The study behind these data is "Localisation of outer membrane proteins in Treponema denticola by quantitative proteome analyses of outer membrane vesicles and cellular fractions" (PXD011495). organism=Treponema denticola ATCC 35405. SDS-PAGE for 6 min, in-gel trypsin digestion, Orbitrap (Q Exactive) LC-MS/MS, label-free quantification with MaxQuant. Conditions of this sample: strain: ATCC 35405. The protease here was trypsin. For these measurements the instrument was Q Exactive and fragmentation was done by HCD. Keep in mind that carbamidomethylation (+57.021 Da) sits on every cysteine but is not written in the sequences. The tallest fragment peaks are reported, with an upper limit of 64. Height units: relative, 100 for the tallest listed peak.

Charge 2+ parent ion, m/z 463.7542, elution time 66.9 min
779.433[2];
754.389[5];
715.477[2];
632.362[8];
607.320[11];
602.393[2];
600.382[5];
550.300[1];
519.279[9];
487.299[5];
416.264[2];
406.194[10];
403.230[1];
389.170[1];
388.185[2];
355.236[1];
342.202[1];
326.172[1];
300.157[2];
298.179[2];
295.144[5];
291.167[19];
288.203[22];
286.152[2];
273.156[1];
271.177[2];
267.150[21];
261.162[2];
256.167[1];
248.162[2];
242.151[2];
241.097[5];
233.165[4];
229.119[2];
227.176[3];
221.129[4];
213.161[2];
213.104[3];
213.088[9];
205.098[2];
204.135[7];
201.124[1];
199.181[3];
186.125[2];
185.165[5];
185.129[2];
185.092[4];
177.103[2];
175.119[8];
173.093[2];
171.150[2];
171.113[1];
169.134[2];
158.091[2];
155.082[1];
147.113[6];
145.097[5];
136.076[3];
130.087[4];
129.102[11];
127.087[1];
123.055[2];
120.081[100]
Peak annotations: 147.11 y1 +K | 204.14 y2 +G | 291.17 y3 +S | 406.19 y4 +D | 519.28 y5 +L | 632.36 y6 +I | 779.43 y7 +F | 295.14 b2 +FF | 129.10 y1-H2O | 130.09 y1-NH3 | 186.13 y2-H2O | 273.16 y3-H2O | 388.19 y4-H2O | 389.17 y4-NH3 | 267.15 a2 | 199.18 int. IL-CO | 201.12 int. LD-CO | 227.18 int. IL | 229.12 int. LD | 233.17 int. FI-CO | 261.16 int. FI | 342.20 int. ILD | 120.08 F immonium
Candidate: FFILDSGK (confidence 99%)
Elemental formula: C45H67N9O12; Precursor error: +3.2 ppm; Explained intensity: 62%; Cleavages seen: 7 of 7; Protein: CpXC domain-containing protein (TDE_2183, Q73KN4); Residues: 133-140; Order not fixed by the main ion series: none
Another precursor seems to contribute: ATFGFDLR (2+, m/z 463.74): 173.09 b2 | 175.12 y1 | 288.20 y2 | 403.23 y3 | 550.30 y4 | 607.32 y5 | 754.39 y6